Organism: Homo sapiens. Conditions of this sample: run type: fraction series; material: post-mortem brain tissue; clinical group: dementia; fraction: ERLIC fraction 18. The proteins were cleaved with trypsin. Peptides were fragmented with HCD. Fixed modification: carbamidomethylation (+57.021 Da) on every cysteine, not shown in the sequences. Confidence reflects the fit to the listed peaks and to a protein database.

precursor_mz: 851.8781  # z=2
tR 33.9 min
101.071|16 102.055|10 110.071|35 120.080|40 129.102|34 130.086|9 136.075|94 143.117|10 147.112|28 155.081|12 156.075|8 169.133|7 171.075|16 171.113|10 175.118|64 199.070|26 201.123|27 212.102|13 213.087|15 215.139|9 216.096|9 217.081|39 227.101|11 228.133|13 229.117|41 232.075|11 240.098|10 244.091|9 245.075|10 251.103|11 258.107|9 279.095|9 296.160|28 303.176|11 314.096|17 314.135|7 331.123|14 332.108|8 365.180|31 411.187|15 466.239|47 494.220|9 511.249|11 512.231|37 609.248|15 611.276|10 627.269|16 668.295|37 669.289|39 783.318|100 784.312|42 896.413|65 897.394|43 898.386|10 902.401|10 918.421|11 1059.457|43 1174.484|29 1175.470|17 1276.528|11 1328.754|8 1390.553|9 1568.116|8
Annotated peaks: 175.118 is y1, 303.176 is y2, 466.239 is y3, 668.295 is y5, 783.318 is y6, 896.413 is y7, 1059.457 is y8, 1174.484 is y9, 1390.553 is y11, 296.160 is b3-NH3, 411.187 is b4-NH3, 511.249 is b5-H2O, 512.231 is b5-NH3, 627.269 is b6-NH3, 902.401 is b8-H2O, 101.071 is a1, 199.070 is internal-N(deam)T-H2O, 201.123 is internal-LN(deam)-CO, 217.081 is internal-N(deam)T, 229.117 is internal-LN(deam), 279.095 is internal-DY, 314.096 is internal-N(deam)TD-H2O, 332.108 is internal-N(deam)TD, 136.075 is imm Y
Candidate peptides:
- QALN(deam)TDYLDSDYQR, fairly confident, 95%
Modified residues: deamidation on N4; Chemical formula: C72H107N19O29; Precursor error: -3.9 ppm; Explained intensity: 56%; Bond coverage: 9 of 13; Taxon: Homo sapiens; Order not fixed by the main ion series: Q1-L3, N4-T5, S10-D11